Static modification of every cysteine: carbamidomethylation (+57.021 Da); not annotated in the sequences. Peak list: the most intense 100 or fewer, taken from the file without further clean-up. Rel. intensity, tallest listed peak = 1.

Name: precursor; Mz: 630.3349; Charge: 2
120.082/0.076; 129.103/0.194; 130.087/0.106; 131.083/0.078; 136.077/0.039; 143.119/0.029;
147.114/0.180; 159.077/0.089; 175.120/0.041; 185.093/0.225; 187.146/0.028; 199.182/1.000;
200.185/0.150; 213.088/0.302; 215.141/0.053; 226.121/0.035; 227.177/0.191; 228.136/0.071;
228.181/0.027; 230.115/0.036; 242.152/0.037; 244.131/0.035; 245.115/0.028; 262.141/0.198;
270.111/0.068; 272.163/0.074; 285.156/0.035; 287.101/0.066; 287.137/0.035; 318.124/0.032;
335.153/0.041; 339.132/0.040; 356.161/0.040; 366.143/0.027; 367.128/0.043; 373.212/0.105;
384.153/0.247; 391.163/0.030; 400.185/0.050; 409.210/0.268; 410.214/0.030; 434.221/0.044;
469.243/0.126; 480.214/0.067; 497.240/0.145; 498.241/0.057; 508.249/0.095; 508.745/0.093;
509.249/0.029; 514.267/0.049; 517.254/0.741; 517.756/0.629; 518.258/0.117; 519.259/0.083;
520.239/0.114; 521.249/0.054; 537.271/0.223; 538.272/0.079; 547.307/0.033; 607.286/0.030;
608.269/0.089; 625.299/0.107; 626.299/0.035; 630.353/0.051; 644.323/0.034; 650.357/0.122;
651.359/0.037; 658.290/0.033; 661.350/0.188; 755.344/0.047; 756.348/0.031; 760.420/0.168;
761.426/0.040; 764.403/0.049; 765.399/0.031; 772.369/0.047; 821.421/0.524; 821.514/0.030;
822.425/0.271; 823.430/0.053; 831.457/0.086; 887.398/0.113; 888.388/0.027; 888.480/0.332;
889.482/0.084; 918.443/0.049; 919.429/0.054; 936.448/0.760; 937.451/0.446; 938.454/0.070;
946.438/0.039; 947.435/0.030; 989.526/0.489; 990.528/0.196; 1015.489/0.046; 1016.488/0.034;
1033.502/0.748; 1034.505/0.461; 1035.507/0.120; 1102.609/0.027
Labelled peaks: 147.11 y1 +K; 262.14 y2 +D; 409.21 y3 +F; 537.27 y4 +Q; 650.36 y5 +I; 764.40 y6 +N; 821.42 y7 +G; 936.45 y8 +D; 1033.50 y9 +P; 517.25 y9(2+); 227.18 b2 +LL; 129.10 y1-H2O; 130.09 y1-NH3; 244.13 y2-H2O; 245.12 y2-NH3; 519.26 y4-H2O; 520.24 y4-NH3; 918.44 y8-H2O; 919.43 y8-NH3; 1015.49 y9-H2O; 508.25 y9-H2O(2+); 199.18 a2; 185.09 internal-PD-CO; 213.09 internal-PD; 228.14 internal-NI; 242.15 internal-IQ; 270.11 internal-PDG; 285.16 internal-GNI; 287.10 internal-DGN; 384.15 internal-PDGN; 391.16 internal-QFD; 400.19 internal-DGNI; 497.24 internal-PDGNI; 625.30 internal-PDGNIQ; 120.08 Imm-F; 200.19 a2 isotope; 228.18 b2 isotope; 410.21 y3 isotope; 498.24 internal-PDGNI isotope; 517.76 y9(2+) isotope; 518.26 y9(2+) 2nd isotope; 538.27 y4 isotope; 626.30 internal-PDGNIQ isotope; 651.36 y5 isotope; 765.40 y6 isotope; 822.43 y7 isotope; 823.43 y7 2nd isotope; 937.45 y8 isotope; 938.45 y8 2nd isotope; 1016.49 y9-H2O isotope; 1034.51 y9 isotope; 1035.51 y9 2nd isotope
Rank 1: LLPDGNIQFDK
Chance of being right: 0.99
Mods: none | Chemical formula: C57H90N14O18 | Calculated monoisotopic mass: 1258.6558 Da | Precursor mass error: -0.4 ppm | Source protein: Vesicle-fusing ATPase (LOC113502529, A0A7E5WHV4) | Position in protein: 177-187 | Residues whose order the peaks leave open: none

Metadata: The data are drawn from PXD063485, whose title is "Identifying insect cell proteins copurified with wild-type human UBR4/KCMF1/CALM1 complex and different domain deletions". Origin (species): Trichoplusia ni. Sample conditions: strain: High Five cells; material: purified recombinant human UBR4/KCMF1/CALM1 complex with copurified insect proteins; extract: HisTrap affinity and size-exclusion purification. Protease used: trypsin. Spectra were recorded on Orbitrap Exploris 480 using HCD fragmentation.